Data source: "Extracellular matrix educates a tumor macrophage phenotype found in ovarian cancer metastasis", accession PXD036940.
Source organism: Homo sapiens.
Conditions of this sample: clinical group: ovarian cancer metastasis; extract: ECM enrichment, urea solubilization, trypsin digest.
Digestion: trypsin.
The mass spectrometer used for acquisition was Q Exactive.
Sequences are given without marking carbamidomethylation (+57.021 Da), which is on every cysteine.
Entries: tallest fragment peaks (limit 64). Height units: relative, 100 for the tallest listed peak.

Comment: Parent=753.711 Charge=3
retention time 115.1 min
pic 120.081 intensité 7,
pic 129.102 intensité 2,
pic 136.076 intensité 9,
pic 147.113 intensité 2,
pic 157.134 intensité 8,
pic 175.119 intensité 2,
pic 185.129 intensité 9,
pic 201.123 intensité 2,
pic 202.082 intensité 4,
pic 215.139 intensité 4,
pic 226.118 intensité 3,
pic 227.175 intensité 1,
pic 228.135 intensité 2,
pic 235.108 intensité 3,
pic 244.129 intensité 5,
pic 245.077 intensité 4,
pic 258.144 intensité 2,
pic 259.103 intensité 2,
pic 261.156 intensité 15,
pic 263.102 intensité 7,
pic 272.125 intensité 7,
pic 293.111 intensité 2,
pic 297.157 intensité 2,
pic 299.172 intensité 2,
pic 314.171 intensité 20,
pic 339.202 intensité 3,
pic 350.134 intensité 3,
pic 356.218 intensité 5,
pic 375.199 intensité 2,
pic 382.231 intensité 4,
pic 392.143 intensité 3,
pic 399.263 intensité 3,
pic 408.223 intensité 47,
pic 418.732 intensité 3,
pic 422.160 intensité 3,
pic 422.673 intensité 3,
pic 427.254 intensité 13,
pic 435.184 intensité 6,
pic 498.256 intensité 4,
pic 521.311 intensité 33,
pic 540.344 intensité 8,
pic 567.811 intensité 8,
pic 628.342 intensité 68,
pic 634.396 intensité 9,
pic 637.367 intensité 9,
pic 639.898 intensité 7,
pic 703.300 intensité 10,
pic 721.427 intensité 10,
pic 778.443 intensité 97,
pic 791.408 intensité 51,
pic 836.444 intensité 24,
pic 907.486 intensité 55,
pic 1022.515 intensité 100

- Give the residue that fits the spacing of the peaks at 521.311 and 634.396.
  Observed 113.085, residue mass 113.084, matched to leucine or isoleucine (L/I).

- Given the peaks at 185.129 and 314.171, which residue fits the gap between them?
  The match is glutamate (E): gap 129.042, residue mass 129.043.

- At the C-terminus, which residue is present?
  Lysine, symbol K.

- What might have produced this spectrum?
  {"ALELLNSGYEFDEGSIIFNK": "99%"}

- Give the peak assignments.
    147.113 y1+
  261.156 y2+
  408.223 y3+
  521.311 y4+
  634.396 y5+
  721.427 y6+
  778.443 y7+
  907.486 y8+
  1022.515 y9+
  185.129 b2+
  314.171 b3+
  427.254 b4+
  540.344 b5+
  129.102 y1-H2O+
  244.129 y2-NH3+
  157.134 a2+
  399.263 a4+
  201.123 int. SI
  202.082 int. NS
  227.175 int. LL
  228.135 int. LN
  235.108 int. FD-CO
  245.077 int. DE
  258.144 int. GSI
  259.103 int. NSG
  263.102 int. FD
  293.111 int. YE
  350.134 int. GYE
  356.218 int. LEL
  392.143 int. EFD
  120.081 immonium F
  136.076 immonium Y

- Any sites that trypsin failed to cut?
  Zero.

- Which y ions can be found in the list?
  y1, y2, y3, y4, y5, y6, y7, y8 and y9.